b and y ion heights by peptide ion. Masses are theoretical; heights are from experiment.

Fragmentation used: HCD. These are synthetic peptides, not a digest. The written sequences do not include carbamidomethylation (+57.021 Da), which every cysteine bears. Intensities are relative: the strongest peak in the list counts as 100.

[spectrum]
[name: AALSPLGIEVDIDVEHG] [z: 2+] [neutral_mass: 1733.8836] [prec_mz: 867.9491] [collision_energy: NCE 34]
#Product m/z	Intensity	label
213.098	100	y2+
1182.564	98	y11+
1392.701	94	y13+
1012.458	77	y9+
696.854	74	y13++
256.166	65	b3+
784.347	51	y7+
883.416	45	y8+
343.198	42	b4+
669.320	37	y6+
556.236	36	y5+
1295.648	35	y12+
143.081	33	b2+
342.141	32	y3+
441.209	27	y4+
1125.542	20	y10+
1479.733	11	y14+
740.370	10	y14++

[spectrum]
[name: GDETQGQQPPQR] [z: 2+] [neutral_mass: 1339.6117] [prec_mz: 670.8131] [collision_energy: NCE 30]
#Product m/z	Intensity	label
497.283	100	y4+
810.422	55	y7+
625.342	29	y5+
938.480	19	y8+
844.343	10	b8+
400.230	10	y3+
173.056	9	b2+
302.098	8	b3+
175.119	8	y1+
403.146	8	b4+

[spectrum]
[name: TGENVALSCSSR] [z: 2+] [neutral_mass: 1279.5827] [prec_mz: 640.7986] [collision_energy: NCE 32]
#Product m/z	Intensity	label
780.367	100	y7+
709.330	40	y6+
596.246	35	y5+
879.435	17	y8+
993.478	17	y9+
402.162	15	b4+
501.230	12	b5+
159.076	11	b2+
288.119	9	b3+
509.214	8	y4+
349.183	3	y3+
572.267	3	b6+
175.119	3	y1+
1122.521	2	y10+
262.151	2	y2+
1179.542	1	y11+
685.352	1	b7+

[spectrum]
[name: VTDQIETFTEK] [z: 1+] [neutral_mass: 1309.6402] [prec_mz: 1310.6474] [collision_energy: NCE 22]
#Product m/z	Intensity	label
625.319	100	y5+
934.452	73	b8+
995.504	68	y8+
754.362	65	y6+
524.271	44	y4+
1164.542	36	b10+
1035.499	32	b9+
787.383	25	b7+
686.336	23	b6+
867.446	20	y7+
1110.531	17	y9+
557.293	15	b5+

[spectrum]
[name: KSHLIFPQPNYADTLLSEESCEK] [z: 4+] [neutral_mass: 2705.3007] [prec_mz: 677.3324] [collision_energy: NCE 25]
#Product m/z	Intensity	label
868.335	100	y7+
863.452	76	b15++
806.910	72	b14++
981.419	47	y8+
781.303	38	y6+
652.261	36	y5+
756.386	28	b13++
476.274	23	b8++
523.218	23	y4+
663.354	16	b11++
919.994	14	b16++
491.213	14	y8++
579.361	13	b5+
434.671	12	y7++
878.391	10	y15++
951.541	10	b8+
726.430	10	b6+
698.872	9	b12++
538.275	8	b14+++
436.186	7	y3+
147.113	7	y1+
581.822	6	b10++
963.510	4	b17++
363.719	4	b6++
391.155	3	y6++

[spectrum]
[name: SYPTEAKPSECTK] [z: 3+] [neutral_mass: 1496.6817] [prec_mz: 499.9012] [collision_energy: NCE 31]
#Product m/z	Intensity	label
624.300	100	y11++
721.319	43	y6+
575.774	36	y10++
251.103	13	b2+
525.250	9	y9++
361.163	8	y6++
920.451	7	y8+
849.413	6	y7+
1049.493	5	y9+
460.729	4	y8++
147.113	4	y1+
408.191	3	y3+
248.160	3	y2+
1150.541	3	y10+
537.234	2	y4+
425.210	2	y7++

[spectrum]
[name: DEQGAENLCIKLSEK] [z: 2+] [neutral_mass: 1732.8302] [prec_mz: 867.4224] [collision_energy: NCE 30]
#Product m/z	Intensity	label
1361.709	100	y12+
1104.608	87	y9+
363.187	85	y3+
877.481	83	y7+
604.366	83	y5+
1233.651	82	y10+
745.388	72	y13++
476.271	60	y4+
245.077	59	b2+
681.358	55	y12++
430.157	48	b4+
990.565	40	y8+
809.909	37	y14++
1304.688	34	y11+
373.135	33	b3+
147.113	31	y1+
857.364	31	b8+
501.194	30	b5+
717.451	28	y6+
1371.657	24	b12+
276.155	22	y2+
652.848	18	y11++
630.237	16	b6+
1017.394	11	b9+
1130.478	10	b10+
617.329	9	y10++
744.279	9	b7+
1587.732	4	b14+
1258.573	3	b11+

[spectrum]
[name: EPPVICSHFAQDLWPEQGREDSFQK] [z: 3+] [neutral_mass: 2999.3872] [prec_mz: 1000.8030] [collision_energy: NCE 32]
#Product m/z	Intensity	label
1320.618	100	y11+
660.813	38	y11++
1363.619	24	b23++
1387.653	17	y23++
1506.697	15	y12+
509.272	13	y4+
1233.051	13	y20++
227.103	12	b2+
147.113	11	y1+
966.464	10	y8+
1289.593	10	y21++
1290.085	10	b22++
1094.522	9	y9+
1619.781	8	y13+
275.171	8	y2+
753.852	7	y12++
1223.565	6	y10+
967.456	6	y16++
1153.035	5	y19++
324.155	5	b3+
1109.519	5	y18++
1734.808	4	y14+
1040.990	4	y17++
547.765	4	y9++
1933.904	3	y16+
920.429	3	b8+
536.308	3	b5+
1339.127	3	y22++
423.224	3	b4+
422.240	3	y3+
810.394	3	y13++
624.299	2	y5+
483.736	2	y8++
1138.535	2	b10+